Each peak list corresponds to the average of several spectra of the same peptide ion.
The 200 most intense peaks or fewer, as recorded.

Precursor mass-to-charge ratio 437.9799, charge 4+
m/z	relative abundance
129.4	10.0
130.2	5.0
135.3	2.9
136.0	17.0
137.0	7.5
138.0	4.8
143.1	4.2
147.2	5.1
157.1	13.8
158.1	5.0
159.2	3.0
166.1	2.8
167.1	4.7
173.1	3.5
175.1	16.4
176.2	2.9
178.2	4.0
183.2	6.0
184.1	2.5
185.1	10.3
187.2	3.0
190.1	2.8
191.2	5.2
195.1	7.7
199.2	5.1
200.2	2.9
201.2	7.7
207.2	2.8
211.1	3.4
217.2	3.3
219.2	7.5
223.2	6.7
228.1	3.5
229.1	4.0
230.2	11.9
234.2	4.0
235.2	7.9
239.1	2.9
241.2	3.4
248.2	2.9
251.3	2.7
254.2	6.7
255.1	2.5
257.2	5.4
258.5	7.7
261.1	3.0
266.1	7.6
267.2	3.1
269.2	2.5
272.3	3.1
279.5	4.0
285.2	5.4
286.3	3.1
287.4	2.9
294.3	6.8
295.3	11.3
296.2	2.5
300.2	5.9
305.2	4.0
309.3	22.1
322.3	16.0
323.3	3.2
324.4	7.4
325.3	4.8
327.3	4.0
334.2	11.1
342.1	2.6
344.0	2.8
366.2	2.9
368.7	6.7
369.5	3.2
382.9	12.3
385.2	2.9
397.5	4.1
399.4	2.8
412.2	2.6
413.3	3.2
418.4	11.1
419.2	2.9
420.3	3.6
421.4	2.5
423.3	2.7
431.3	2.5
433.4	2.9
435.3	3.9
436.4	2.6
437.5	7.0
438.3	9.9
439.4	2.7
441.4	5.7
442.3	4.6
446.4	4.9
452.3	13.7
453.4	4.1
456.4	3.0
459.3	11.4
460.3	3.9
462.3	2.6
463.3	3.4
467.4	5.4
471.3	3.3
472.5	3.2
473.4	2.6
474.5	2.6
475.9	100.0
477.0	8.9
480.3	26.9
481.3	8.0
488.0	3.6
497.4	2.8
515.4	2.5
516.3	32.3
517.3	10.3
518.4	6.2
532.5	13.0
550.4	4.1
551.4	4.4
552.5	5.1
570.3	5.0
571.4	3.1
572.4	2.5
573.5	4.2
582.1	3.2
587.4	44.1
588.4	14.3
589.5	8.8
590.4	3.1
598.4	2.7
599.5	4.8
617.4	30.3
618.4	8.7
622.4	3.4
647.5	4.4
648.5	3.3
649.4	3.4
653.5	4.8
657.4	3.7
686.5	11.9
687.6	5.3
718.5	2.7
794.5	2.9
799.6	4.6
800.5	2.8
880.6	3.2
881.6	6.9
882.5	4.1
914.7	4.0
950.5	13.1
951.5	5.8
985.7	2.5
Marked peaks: 475.9 is b8++, 587.4 is y5, 516.3 is y4, 617.4 is b5 or b11++, 480.3 is b4, 309.3 is b5++, 175.1 is y1, 322.3 is y2, 588.4 is y5 13C, 157.1 is y1-H2O, 452.3 is a4, 950.5 is b8, 532.5 is b9++, 382.9 is b6++, 686.5 is y6, 230.2 is y3++, 459.3 is y3, 334.2 is b3-NH3, 418.4 is b7++, 517.3 is y4 13C, 481.3 is b4 13C, 951.5 is b8 13C, 687.6 is y6 13C, 799.6 is y7, 914.7 is y8, 460.3 is y3 13C, 800.5 is y7 13C, 985.7 is y9
Leading candidate: RPPEHFADLVAGHFR (confident, 99%)
Matched intensity: 46%

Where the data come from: The sample material stems from Zea mays. The method of fragmentation was HCD. Fragment masses are of low resolution, good to about 0.5 m/z.